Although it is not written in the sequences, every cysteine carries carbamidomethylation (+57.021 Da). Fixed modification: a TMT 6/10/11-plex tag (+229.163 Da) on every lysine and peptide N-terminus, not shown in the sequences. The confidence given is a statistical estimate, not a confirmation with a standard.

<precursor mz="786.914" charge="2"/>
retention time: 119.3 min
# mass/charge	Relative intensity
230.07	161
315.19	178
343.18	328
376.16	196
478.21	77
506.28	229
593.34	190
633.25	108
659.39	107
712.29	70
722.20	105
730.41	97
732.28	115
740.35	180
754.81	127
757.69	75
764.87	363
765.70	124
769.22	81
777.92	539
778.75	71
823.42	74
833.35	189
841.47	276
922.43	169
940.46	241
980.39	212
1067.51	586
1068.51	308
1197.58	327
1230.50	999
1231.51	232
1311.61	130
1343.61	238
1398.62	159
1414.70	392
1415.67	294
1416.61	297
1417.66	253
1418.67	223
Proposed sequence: LYSFTVQENSR (secure)
Mods: only the fixed ones
Matched intensity: 64%
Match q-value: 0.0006
From protein: Desmocollin-2 (Dsc2, P55292)
Peak assignments:
  315.19 a1
  343.18 b1
  376.16 y3
  478.21 a2
  506.28 b2
  593.34 b3
  633.25 y5
  712.29 a4
  732.28 y6
  740.35 b4
  777.92 p-H2O^2+
  823.42 b5-H2O
  833.35 y7
  841.47 b5
  922.43 b6-H2O
  940.46 b6
  980.39 y8
  1067.51 y9
  1197.58 b8
  1230.50 y10
  1231.51 y10 M+1
  1311.61 b9
  1398.62 b10

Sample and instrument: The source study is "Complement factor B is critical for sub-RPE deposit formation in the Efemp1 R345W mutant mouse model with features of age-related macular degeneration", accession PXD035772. Organism of origin: Mus musculus. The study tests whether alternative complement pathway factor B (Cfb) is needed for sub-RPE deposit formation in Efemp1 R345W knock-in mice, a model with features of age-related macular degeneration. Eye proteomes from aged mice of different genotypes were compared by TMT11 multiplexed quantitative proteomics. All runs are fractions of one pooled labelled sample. Digestion was done with trypsin. Instrument: Orbitrap Fusion Lumos (fragmentation by CID). Expect fragment mass errors of up to 0.5 m/z.